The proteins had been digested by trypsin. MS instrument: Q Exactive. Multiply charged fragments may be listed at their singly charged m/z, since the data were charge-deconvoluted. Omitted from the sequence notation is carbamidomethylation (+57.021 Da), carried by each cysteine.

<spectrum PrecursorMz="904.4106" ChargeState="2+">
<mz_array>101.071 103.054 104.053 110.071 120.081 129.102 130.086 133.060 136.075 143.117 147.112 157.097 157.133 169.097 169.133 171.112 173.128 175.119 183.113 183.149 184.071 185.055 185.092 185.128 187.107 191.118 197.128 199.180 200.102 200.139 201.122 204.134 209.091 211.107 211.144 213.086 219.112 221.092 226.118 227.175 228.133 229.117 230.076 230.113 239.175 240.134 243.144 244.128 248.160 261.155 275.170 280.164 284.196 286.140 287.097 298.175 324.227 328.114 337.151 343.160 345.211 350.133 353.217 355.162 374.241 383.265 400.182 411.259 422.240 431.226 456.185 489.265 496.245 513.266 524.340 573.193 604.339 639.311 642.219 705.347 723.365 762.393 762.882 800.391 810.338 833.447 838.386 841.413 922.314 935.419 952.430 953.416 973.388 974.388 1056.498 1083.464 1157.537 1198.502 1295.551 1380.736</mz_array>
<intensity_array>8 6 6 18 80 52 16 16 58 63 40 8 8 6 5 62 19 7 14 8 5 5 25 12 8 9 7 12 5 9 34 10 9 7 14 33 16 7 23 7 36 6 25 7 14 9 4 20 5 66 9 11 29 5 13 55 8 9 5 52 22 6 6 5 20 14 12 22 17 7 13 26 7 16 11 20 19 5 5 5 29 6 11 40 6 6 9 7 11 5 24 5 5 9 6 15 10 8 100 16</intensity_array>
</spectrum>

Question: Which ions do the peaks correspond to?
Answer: y1+ at 147.112, y2+ at 261.155, y3+ at 374.241, y4+ at 489.265, y6+ at 723.365, y7+ at 838.386, y8+ at 952.430, y10+ at 1198.502, y11+ at 1295.551, b2+ at 171.112, b3+ at 284.196, b5+ at 513.266, y1-H2O+ at 129.102, y1-NH3+ at 130.086, y2-H2O+ at 243.144, y2-NH3+ at 244.128, a2+ at 143.117, internal DPD at 328.114, internal IND at 343.160, internal DSF at 350.133, internal PDMND at 573.193, M immonium at 104.053, F immonium at 120.081

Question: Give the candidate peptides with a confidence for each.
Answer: GLINDPDMNDSFDINK [high]